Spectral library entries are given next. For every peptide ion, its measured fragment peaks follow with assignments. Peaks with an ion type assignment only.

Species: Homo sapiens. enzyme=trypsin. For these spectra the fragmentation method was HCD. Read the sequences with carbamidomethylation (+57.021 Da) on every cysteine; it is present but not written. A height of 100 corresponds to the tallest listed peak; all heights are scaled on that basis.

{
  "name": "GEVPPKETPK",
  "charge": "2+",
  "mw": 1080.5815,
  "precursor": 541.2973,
  "peakList": {"129.102": [46, "y1-H2O"], "147.113": [11, "y1"], "159.076": [15, "a2"], "187.071": [50, "b2"], "226.155": [4, "y2-H2O"], "244.165": [11, "y2"], "258.145": [5, "a3"], "286.139": [8, "b3"], "323.207": [3, "internal PPK"], "350.205": [7, "y6++"], "389.726": [12, "y7-H2O++"], "398.731": [87, "y7++"], "448.265": [7, "y8++"], "452.249": [4, "internal PPKE"], "456.245": [4, "y4-H2O"], "474.255": [2, "y4"], "532.293": [3, "parent-H2O++"], "553.298": [14, "internal PPKET"], "699.402": [37, "y6"], "737.383": [2, "b7"], "778.446": [8, "y7-H2O"], "796.455": [100, "y7"], "838.428": [5, "b8"], "895.525": [5, "y8"]}
}
Est. probability: 0.99